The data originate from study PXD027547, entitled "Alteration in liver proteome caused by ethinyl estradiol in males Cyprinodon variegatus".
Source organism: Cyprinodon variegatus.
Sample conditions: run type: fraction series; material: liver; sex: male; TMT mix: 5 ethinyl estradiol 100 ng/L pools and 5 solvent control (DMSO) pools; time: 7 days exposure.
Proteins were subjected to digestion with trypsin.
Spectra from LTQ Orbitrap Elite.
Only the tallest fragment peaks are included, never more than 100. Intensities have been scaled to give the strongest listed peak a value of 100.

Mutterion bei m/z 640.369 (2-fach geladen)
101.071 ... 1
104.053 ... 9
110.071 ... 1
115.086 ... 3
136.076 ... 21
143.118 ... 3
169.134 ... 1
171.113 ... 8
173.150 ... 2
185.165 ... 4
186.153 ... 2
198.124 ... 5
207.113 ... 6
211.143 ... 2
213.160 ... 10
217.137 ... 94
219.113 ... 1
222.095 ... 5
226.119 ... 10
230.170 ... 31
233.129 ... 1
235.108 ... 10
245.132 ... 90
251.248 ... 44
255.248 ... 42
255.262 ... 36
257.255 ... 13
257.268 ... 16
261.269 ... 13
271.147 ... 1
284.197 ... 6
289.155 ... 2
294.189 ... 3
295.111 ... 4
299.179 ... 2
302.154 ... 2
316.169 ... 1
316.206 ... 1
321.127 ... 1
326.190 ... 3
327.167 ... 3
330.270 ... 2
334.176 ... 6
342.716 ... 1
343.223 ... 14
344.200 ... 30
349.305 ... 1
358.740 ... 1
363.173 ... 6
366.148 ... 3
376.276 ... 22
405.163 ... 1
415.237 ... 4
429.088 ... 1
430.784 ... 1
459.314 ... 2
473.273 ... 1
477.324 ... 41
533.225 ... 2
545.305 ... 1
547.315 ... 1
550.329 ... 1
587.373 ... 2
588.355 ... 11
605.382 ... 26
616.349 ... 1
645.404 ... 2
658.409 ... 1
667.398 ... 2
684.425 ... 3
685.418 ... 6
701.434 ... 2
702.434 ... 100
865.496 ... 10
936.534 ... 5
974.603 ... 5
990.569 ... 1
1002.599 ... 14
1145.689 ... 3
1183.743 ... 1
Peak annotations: 376.276 = y1 +K[TMT6plex], 477.324 = y2 +T, 605.382 = y3 +Q, 702.434 = y4 +P, 865.496 = y5 +Y, 936.534 = y6 +A, 245.132 = b2 +ML, 344.200 = b3 +V, 415.237 = b4 +A, 459.314 = y2-H2O, 587.373 = y3-H2O, 588.355 = y3-NH3, 684.425 = y4-H2O, 342.716 = y4-H2O++, 326.190 = b3-H2O, 217.137 = a2, 316.206 = a3, 143.118 = int VA-CO, 171.113 = int VA, 185.165 = int LV-CO, 198.124 = int PQ-CO, 207.113 = int AY-CO, 213.160 = int LV, 226.119 = int PQ, 235.108 = int AY, 284.197 = int LVA, 327.167 = int PQT, 334.176 = int VAY, 101.071 = immonium Q, 104.053 = immonium M, 136.076 = immonium Y, 230.170 = tag ion
Suggested sequence: MLVAYPQTK[TMT6plex], 0.99
Mods: a TMT 6/10/11-plex tag on K9 | Chemical formula: C56[13C]4H99N12[15N]O15S | Share of listed intensity explained: 68% | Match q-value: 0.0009 | Protein: Hemoglobin subunit alpha-B-like (A0A3Q2FW46) | Residues: 33-41 | Measured neutral mass: 1278.723 Da | Residues whose order the peaks leave open: M1-L2